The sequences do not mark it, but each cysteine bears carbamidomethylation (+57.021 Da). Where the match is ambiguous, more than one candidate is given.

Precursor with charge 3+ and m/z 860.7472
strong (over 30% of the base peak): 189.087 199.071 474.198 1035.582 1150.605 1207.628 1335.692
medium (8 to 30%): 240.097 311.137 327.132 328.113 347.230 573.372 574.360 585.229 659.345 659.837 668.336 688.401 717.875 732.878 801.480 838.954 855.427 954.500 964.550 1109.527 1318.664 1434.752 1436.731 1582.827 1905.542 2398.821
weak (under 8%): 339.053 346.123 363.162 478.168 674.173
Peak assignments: a2 (189.087) | b2-H2O (199.071) | int YF (311.137) | int YY (327.132) | b3-H2O (328.113) | b3 (346.123) | int AQY (363.162) | int YYF (474.198) | y5 (573.372) | y12-H2O++ (659.345) | y12-NH3++ (659.837) | y12++ (668.336) | y6 (688.401) | y13++ (717.875) | y7 (801.480) | y8 (964.550) | y9 (1035.582) | y19-NH3++ (1109.527) | y10 (1150.605) | y11 (1207.628) | y12-NH3 (1318.664) | y12 (1335.692) | y13 (1434.752)
Proposed sequence: DTEQAQYYFVQGN(deam)AYLDLANKK
Conf.: 90%
Molecular formula: C116H170N28O39
Source protein: Tetratricopeptide repeat-containing protein (SAMN05444388_105333, A0A1M5PDG3)
Position in protein: 56-77
Protein's organism: Flavobacterium johnsoniae
Observed mass: 2579.220 Da
Stretches of unproven order: D1-E3, Q4-F9, L18-K22

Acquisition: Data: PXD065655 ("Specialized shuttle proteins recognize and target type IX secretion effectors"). Species sampled: Flavobacterium johnsoniae. The study asks which PorP/SprF-like shuttle proteins recognize Type B C-terminal domains (CTDs) of type IX secretion substrates in Flavobacterium johnsoniae. Strains producing sfGFP fused to various CTDs, or periplasmic sfGFP as a control, were cross-linked and anti-GFP pull-downs were analysed by label-free quantitative proteomics, with three biological replicates each injected three times. Cells cross-linked with DSSO, lysed in DDM, anti-GFP agarose pull-down, short SDS-PAGE stacking, in-gel trypsin digest; nanoLC C18 50 cm, Q Exactive Plus, data-dependent top-10 HCD, label-free quantification. Proteolysis was carried out with trypsin. Acquisition instrument: Q Exactive Plus. Charge deconvolution was applied to those fragments whose charge was readable.